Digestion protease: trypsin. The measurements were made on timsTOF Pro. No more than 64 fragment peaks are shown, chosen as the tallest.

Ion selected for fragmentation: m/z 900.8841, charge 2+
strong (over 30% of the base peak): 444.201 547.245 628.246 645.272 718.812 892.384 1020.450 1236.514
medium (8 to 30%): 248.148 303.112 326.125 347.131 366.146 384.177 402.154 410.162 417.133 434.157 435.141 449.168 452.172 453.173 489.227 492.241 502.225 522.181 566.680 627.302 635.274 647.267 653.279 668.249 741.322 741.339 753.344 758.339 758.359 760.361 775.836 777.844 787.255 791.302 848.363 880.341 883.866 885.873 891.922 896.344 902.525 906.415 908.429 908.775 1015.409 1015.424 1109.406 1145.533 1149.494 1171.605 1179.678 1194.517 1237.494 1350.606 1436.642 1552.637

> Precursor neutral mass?
With 1.00728 as the proton mass, (m/z − 1.00728) × 2 = 1799.754 Da.

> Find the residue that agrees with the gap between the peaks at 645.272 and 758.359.
Taking the difference yields 113.087, in agreement with leucine or isoleucine (L/I), residue mass 113.084.

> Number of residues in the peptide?
A total of 15 residues.

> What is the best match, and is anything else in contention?
1) SYNSLSEDFLNSC[Carbamidomethyl]HK (99%)

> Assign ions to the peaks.
mz,ion
347.131,b3-H2O
434.157,b4-H2O
435.141,b4-NH3
444.201,y3
452.172,b4
502.225,y8-NH3(2+)
547.245,b5-H2O
628.246,y5-NH3
635.274,b6-NH3
645.272,y5
718.812,y12(2+)
741.339,y6-NH3
758.359,y6
775.836,y13(2+)
848.363,y14-H2O(2+)
892.384,p-NH3(2+)
896.344,b8
1020.450,y8
1149.494,y9
1236.514,y10
1436.642,y12